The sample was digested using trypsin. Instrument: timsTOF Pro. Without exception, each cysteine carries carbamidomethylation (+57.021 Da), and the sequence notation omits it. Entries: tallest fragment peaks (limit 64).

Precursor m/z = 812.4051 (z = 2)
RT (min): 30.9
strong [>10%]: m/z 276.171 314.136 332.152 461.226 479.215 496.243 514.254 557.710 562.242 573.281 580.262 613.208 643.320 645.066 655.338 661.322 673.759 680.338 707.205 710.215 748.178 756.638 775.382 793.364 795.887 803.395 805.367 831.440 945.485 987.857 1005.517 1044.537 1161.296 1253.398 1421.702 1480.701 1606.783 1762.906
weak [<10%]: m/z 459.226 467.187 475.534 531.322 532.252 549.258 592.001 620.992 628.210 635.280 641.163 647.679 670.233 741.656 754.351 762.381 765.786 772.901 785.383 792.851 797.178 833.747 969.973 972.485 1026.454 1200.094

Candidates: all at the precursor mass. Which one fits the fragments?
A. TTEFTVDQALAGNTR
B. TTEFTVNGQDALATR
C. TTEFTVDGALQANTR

TTEFTVNGQDALATR, candidate B. Matched b and y ions stand at 6 for A, 9 for B and 6 for C.

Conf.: confident
Marked peaks:
  945.485 y(9)
  562.242 b(5)-H2O
  1044.537 y(10)
  479.215 b(4)
  1421.702 y(13)
  580.262 b(5)
  831.440 y(8)
  661.322 b(6)-H2O
  803.395 parent-H2O 2+
  793.364 b(7)
  314.136 b(3)-H2O
  276.171 y(2)
  514.254 y(10)-NH3 2+
  531.322 y(5)